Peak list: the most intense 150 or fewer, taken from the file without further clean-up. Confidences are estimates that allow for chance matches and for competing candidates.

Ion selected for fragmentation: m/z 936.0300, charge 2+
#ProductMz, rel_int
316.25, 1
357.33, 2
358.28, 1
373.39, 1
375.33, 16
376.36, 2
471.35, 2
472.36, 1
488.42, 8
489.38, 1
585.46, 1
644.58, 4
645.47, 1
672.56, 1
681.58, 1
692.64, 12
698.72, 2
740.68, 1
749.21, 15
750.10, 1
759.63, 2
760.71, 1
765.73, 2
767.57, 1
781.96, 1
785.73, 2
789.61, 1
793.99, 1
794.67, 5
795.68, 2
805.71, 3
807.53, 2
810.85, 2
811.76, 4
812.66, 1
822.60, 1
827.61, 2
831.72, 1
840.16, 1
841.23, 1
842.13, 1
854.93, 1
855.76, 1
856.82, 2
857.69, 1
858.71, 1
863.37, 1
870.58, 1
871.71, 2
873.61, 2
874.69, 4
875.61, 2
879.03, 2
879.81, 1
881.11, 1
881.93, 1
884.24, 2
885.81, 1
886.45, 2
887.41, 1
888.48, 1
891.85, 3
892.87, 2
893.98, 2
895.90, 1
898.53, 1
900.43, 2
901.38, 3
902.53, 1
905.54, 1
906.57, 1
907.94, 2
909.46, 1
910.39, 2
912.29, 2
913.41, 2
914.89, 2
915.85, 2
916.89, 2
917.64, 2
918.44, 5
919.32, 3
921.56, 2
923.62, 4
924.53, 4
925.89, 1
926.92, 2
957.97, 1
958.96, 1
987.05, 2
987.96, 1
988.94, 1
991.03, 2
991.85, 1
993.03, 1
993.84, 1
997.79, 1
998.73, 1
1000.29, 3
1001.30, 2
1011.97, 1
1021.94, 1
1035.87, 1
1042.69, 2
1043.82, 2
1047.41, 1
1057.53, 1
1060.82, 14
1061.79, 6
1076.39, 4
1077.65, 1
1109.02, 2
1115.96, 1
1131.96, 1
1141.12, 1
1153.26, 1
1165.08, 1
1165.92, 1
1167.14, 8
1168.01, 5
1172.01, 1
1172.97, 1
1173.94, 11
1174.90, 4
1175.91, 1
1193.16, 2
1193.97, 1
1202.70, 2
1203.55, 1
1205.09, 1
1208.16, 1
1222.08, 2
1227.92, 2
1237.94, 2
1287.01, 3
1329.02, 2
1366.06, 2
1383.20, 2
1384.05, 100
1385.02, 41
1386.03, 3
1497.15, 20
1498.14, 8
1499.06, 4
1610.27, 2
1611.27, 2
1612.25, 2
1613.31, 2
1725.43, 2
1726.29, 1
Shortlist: {"NFILPILEGDDTGLLLK": "confident, 99%"}
Mods: none; Calculated mass: 1870.0452 Da; Intensity explained: 59%; Observed mass: 1870.045 Da; Residues the ladder does not order: N1-F2, E8-G9, T12-L14, L15-K17
Fragment matches:
- 375.33: b3
- 376.36: b3 isotope
- 488.42: b4
- 489.38: b4 isotope
- 644.58: y6
- 645.47: y6 isotope
- 692.64: y13^2+
- 749.21: y14^2+
- 759.63: y7
- 760.71: y7 isotope
- 794.67: b7-NH3
- 795.68: b7-NH3 isotope
- 805.71: y15^2+
- 811.76: b7
- 812.66: b7 isotope
- 874.69: y8
- 875.61: y8 isotope
- 1060.82: y10
- 1061.79: y10 isotope
- 1173.94: y11
- 1174.90: y11 isotope
- 1287.01: y12
- 1384.05: y13
- 1385.02: y13 isotope
- 1497.15: y14
- 1498.14: y14 isotope
- 1499.06: b14
- 1610.27: y15
- 1611.27: y15 isotope

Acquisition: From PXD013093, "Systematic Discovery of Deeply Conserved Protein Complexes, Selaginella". Source organism: Selaginella moellendorffii. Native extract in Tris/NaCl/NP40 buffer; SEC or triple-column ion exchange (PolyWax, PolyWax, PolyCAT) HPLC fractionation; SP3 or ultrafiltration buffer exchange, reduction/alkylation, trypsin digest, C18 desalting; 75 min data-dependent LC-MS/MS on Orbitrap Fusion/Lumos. The sample: run type: fraction series; material: green tissue; extract: native protein extract, size exclusion chromatography; fraction: SEC fraction 20. Proteolysis was carried out with trypsin. Tandem mass spectra were obtained on Orbitrap Fusion Lumos. MS2 resolution: low (0.5 m/z tolerance).